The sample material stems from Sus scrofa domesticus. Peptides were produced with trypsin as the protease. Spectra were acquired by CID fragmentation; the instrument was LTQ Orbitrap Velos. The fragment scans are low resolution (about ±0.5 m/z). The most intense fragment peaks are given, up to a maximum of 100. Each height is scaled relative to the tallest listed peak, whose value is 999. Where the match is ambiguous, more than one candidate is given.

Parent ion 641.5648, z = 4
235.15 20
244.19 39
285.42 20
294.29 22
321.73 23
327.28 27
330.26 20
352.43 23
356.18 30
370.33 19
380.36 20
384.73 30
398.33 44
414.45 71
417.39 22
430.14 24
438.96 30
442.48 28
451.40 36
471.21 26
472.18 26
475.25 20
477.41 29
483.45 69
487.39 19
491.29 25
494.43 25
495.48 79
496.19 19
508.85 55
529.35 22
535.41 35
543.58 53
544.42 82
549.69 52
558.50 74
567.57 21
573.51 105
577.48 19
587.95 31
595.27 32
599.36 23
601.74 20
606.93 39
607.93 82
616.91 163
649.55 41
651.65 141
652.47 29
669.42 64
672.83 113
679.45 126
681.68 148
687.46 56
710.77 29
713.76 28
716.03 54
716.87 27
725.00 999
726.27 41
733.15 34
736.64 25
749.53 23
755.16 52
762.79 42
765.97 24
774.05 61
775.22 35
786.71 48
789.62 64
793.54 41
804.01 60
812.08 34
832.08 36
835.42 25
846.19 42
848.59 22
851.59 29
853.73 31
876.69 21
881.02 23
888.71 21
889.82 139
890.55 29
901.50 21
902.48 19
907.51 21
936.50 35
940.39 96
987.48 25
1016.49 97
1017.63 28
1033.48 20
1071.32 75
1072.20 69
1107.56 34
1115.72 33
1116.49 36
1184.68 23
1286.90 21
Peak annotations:
y10++: 607.93
y11++ +S: 651.65
y12++ +F: 725.00
y15++ +DDV: 889.82
b7: 687.46
b9 +VD: 901.50
b10 +D: 1016.49
b11 +V: 1115.72
b10 isotope: 1017.63
Plausible peptides:
* KVN(deam)AEGSVDDVFSQVC(cam)THLDTLK (0.75)
Measured neutral mass: 2562.230 Da